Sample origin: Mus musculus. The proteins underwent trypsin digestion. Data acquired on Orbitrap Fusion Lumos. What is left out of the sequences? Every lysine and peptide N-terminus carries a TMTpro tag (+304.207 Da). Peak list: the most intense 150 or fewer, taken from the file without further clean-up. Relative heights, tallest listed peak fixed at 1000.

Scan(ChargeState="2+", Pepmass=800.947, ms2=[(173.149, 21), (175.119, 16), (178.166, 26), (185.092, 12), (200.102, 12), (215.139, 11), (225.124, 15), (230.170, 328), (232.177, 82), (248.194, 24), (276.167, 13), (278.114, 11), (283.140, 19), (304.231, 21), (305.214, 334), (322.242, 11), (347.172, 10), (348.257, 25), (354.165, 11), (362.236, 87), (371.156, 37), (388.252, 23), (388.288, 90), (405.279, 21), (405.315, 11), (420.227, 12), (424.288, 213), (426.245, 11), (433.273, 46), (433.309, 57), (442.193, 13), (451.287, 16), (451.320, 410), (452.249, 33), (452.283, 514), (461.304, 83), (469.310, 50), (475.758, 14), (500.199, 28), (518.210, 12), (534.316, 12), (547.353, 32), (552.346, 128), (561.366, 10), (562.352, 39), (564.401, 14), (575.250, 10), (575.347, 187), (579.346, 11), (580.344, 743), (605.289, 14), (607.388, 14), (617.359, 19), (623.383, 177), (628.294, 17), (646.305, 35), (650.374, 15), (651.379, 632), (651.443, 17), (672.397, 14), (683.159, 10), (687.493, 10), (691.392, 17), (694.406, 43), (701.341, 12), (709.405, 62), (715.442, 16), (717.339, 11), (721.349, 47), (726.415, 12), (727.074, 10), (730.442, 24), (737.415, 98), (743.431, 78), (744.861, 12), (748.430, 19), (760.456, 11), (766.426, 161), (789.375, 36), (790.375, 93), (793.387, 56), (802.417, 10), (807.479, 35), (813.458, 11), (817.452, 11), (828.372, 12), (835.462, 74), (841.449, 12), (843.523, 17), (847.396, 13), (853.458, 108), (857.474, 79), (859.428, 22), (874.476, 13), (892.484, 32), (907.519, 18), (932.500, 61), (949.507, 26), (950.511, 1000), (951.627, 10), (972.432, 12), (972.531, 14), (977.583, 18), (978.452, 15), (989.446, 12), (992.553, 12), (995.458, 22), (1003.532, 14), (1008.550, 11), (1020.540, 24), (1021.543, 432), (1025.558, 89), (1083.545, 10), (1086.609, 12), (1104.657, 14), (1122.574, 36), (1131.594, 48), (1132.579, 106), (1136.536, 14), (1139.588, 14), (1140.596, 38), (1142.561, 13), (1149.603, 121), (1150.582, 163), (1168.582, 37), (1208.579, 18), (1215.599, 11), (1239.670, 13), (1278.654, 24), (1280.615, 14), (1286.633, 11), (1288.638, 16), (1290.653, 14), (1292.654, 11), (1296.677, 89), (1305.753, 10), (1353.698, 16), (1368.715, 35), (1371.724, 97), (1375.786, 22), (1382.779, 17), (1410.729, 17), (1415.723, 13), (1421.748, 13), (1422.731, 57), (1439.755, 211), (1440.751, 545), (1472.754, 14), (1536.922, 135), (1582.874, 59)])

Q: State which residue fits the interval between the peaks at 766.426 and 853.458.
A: The spacing comes out at 87.032. That corresponds to serine (S), residue mass 87.032.

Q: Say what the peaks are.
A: 451.32 y1+ +K, 709.41 y3+ +EE, 766.43 y4+ +G, 853.46 y5+ +S, 950.51 y6+ +P, 475.76 y6++, 1149.60 y8+ +QA, 452.28 b1+ +F, 580.34 b2+ +Q, 651.38 b3+ +A, 748.43 b4+ +P, 835.46 b5+ +S, 892.48 b6+ +G, 433.31 y1-H2O+, 562.35 y2-H2O+, 691.39 y3-H2O+, 932.50 y6-H2O+, 1131.59 y8-H2O+, 817.45 b5-H2O+, 874.48 b6-H2O+, 424.29 a1+, 552.35 a2+, 623.38 a3+, 185.09 internal PS, 200.10 internal QA, 371.16 internal PSGE, 500.20 internal PSGEE, 305.21 tag ion

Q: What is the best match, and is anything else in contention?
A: FQAPSGEEK
Reliability: 99%

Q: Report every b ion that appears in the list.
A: b1, b2, b3, b4, b5 and b6.

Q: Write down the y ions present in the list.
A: y1, y3, y4, y5, y6 and y8.

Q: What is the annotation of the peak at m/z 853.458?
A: The ion observed at m/z 853.458 is y5+. It represents the last 5 residues (SGEEK), charge 1+.